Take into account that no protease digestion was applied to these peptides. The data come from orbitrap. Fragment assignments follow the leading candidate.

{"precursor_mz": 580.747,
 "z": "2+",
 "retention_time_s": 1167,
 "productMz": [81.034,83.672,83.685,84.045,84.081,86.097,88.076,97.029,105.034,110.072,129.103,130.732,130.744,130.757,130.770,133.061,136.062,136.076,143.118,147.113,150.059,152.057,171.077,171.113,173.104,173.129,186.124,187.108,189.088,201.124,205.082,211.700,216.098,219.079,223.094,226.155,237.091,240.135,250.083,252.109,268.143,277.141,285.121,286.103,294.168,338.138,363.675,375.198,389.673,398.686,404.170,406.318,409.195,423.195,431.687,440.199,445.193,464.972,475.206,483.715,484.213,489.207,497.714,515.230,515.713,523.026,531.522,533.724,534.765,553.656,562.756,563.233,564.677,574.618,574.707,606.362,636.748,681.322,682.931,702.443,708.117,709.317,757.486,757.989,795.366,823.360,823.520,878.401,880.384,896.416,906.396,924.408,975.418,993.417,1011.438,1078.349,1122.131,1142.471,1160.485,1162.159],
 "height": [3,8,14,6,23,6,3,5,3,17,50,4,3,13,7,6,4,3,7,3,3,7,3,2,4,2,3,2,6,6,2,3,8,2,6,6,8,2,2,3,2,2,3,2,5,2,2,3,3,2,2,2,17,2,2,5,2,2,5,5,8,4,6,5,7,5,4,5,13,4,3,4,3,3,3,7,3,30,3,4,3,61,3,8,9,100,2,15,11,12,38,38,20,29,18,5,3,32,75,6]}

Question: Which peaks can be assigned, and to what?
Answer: 150.059: y1; 237.091: y2; 338.138: y3; 294.168: b2; 409.195: b3; 709.317: b5; 823.360: b6; 924.408: b7; 1011.438: b8; 219.079: y2-18; 277.141: b2-17; 906.396: b7-18; 497.714: b8-17^2+; 681.322: a5; 795.366: a6; 896.416: a7; 1160.485: p; 110.072: Imm-H; 136.076: Imm-Y

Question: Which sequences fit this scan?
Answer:
1) HRDYHNTSM (99%)

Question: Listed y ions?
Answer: y1, y2 and y3.

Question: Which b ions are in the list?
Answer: b2, b3, b5, b6, b7 and b8.

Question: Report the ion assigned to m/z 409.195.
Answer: m/z 409.195 corresponds to b3, i.e. the first 3 residues (HRD), charge 1+.